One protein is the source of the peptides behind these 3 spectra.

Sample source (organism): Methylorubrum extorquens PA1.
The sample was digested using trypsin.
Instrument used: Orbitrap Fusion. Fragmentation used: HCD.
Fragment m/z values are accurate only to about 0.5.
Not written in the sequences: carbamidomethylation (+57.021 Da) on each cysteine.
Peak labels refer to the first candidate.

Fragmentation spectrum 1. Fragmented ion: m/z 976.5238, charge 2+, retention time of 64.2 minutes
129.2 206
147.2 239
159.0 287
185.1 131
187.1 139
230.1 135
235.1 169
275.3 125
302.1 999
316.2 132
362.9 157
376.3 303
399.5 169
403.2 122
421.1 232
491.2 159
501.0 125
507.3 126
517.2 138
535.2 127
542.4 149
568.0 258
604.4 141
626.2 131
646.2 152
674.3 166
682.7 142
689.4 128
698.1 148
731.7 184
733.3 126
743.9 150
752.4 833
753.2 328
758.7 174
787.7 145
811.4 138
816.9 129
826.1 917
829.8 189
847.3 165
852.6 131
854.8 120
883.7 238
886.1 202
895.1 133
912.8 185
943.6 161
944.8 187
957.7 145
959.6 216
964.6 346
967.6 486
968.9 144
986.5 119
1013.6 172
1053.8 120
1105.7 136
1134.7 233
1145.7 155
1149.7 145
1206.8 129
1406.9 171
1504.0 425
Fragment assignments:
m/z 147.2: y1 +K
m/z 275.3: y2 +K
m/z 376.3: y3 +T
m/z 491.2: y4 +D
m/z 1105.7: y9
m/z 1206.8: y10 +T
m/z 1406.9: y12 +SL
m/z 1504.0: y13 +P
m/z 752.4: y13^2+
m/z 826.1: y14^2+ +F
m/z 883.7: y15^2+ +D
m/z 187.1: b2 +SV
m/z 302.1: b3 +D
m/z 731.7: b13^2+
m/z 959.6: y8-18
m/z 967.6: p-18^2+
First choice: SVDFPSLTKPLFEDTKK (high, 99%)

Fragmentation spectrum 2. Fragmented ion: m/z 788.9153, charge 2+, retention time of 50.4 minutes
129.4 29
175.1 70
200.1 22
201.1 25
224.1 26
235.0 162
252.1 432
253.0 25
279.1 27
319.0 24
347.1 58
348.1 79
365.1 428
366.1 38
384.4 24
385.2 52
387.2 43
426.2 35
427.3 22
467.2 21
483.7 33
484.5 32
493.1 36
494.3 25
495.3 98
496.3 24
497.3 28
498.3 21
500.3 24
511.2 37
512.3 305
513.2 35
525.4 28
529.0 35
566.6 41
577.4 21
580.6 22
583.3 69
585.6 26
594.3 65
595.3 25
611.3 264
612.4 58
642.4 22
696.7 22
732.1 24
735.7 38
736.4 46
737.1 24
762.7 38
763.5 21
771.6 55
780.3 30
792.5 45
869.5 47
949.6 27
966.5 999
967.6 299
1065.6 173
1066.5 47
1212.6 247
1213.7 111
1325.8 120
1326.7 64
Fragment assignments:
m/z 175.1: y1 +R
m/z 387.2: y3 +PD
m/z 500.3: y4 +I
m/z 869.5: y8
m/z 966.5: y9 +P
m/z 483.7: y9^2+
m/z 1065.6: y10 +V
m/z 1212.6: y11 +F
m/z 1325.8: y12 +L
m/z 252.1: b2 +NH
m/z 365.1: b3 +L
m/z 512.3: b4 +F
m/z 611.3: b5 +V
m/z 235.0: b2-17
m/z 348.1: b3-17
m/z 495.3: b4-17
m/z 594.3: b5-17
m/z 224.1: a2
m/z 583.3: a5
m/z 366.1: b3 iso1
m/z 496.3: b4-17 iso1
m/z 513.2: b4 iso1
m/z 595.3: b5-17 iso1
m/z 612.4: b5 iso1
m/z 967.6: y9 iso1
m/z 1066.5: y10 iso1
m/z 1213.7: y11 iso1
m/z 1326.7: y12 iso1
First choice: NHLFVPGPTNIPDR (high, 99%)

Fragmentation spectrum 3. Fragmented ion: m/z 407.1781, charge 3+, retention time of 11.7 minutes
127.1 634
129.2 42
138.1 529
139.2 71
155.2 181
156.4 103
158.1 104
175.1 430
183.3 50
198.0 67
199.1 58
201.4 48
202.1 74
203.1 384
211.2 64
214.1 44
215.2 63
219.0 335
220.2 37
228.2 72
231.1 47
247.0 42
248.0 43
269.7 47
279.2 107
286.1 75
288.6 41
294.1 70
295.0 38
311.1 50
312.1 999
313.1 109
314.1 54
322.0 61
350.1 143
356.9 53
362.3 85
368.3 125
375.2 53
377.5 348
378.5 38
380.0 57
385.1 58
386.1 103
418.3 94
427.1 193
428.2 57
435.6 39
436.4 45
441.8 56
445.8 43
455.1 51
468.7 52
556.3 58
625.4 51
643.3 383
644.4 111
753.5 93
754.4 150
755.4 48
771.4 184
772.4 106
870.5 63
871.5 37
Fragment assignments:
m/z 175.1: y1 +R
m/z 312.1: y2 +H
m/z 427.1: y3 +D
m/z 214.1: y3^2+
m/z 556.3: y4 +E
m/z 643.3: y5 +S
m/z 771.4: y6 +Q
m/z 386.1: y6^2+
m/z 870.5: y7 +V
m/z 435.6: y7^2+
m/z 219.0: b2 +AM[+15.9949]
m/z 350.1: b3 +M
m/z 158.1: y1-17
m/z 294.1: y2-18
m/z 428.2: y3 iso1
m/z 644.4: y5 iso1
m/z 772.4: y6 iso1
m/z 871.5: y7 iso1
First choice: AM[+15.9949]MVQSEDHR (fairly high, 95%)

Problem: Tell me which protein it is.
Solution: Serine--glyoxylate aminotransferase (KEC54_10185, A0AAX3WMZ9).

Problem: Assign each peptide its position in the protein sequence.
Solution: NHLFVPGPTNIPDR (10-23), AMMVQSEDHR (27-36), SVDFPSLTKPLFEDTKK (37-53).

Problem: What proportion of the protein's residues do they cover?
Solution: Out of 402 residues, 41; that is 10%.